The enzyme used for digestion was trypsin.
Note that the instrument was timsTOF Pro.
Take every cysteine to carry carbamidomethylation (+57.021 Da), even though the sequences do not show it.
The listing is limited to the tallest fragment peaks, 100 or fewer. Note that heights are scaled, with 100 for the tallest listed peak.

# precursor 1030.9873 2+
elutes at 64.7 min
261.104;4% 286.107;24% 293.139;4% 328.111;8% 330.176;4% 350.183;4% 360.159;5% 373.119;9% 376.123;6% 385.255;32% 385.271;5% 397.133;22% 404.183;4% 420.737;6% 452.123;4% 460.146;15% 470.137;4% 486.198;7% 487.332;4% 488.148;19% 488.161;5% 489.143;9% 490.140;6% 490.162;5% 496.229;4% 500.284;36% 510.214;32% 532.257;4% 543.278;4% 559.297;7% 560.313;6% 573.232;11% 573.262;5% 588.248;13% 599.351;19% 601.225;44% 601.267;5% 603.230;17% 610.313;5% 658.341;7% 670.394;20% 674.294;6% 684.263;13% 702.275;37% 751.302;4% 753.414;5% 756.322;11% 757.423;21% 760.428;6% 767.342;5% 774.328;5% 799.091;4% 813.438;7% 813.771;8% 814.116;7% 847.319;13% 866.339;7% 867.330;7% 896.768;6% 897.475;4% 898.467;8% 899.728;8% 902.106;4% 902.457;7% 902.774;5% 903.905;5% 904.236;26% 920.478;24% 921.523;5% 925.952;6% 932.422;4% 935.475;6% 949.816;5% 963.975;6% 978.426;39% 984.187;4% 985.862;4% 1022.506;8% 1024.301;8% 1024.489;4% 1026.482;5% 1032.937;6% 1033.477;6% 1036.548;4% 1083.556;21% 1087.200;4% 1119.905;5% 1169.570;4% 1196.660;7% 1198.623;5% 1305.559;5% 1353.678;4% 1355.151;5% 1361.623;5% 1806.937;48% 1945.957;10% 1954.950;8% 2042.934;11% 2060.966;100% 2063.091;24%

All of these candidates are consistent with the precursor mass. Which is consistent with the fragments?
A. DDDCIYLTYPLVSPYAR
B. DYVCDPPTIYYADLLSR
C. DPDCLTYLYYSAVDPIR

Option C, DPDCLTYLYYSAVDPIR.

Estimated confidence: confident, 99%
Ion assignments:
385.26 y3
500.28 y4
599.35 y5
670.39 y6
757.42 y7
920.48 y8
1083.56 y9
1945.96 y16
328.11 b3
488.15 b4
601.23 b5
702.28 b6
978.43 b8
902.46 y8-H2O
470.14 b4-H2O
684.26 b6-H2O
847.32 b7-H2O
573.23 a5
2060.97 p
373.12 internal PDC